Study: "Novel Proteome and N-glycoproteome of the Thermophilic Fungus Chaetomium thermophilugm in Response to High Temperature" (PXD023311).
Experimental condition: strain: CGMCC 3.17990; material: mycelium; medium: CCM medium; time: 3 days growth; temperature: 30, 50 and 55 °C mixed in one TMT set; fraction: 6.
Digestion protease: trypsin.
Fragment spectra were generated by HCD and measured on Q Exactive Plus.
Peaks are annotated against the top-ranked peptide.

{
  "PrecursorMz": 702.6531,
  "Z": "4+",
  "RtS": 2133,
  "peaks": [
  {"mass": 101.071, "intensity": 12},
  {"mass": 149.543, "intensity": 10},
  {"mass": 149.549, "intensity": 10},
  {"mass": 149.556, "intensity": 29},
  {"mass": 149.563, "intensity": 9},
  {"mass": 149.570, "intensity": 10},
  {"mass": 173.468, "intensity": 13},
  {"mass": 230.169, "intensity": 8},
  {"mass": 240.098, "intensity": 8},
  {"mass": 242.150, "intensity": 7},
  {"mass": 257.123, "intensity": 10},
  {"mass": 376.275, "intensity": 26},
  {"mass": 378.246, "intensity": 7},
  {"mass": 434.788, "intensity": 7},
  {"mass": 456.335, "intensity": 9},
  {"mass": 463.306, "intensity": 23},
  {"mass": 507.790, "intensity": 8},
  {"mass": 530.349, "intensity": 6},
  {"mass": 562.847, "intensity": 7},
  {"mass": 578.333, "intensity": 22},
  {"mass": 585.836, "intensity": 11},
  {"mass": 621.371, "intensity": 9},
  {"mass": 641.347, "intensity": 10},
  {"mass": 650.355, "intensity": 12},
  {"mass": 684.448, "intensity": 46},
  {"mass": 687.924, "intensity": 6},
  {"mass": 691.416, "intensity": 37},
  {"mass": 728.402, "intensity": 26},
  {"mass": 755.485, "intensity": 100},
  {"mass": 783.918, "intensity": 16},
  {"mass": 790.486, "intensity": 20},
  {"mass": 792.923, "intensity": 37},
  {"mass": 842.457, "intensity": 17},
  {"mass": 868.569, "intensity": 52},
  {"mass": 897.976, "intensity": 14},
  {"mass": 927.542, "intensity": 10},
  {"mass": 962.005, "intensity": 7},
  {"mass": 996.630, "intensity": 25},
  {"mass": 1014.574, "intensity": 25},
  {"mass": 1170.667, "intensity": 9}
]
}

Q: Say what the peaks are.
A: y1 376.275 | y2 463.306 | y3 578.333 | y4 691.416 | y5 790.486 | y6 927.542 | y7 1014.574 | y7²⁺ 507.790 | y9 1170.667 | y9²⁺ 585.836 | y10²⁺ 650.355 | y12²⁺ 728.402 | y13²⁺ 792.923 | y14²⁺ 842.457 | b2 456.335 | b4 684.448 | b5 755.485 | b6 868.569 | b7 996.630 | y10-H2O²⁺ 641.347 | y13-H2O²⁺ 783.918 | y15-NH3²⁺ 897.976 | y16-NH3²⁺ 962.005 | internal LQ 242.150 | internal QQ 257.123 | imm(Q) 101.071 | intact tag 230.169

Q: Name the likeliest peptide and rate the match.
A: (tmt)-LLLDALQQVEGVEGVSHVIDSK(tmt) - very strong, 99%

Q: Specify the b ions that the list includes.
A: b2, b4, b5, b6 and b7.

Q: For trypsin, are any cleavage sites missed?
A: None.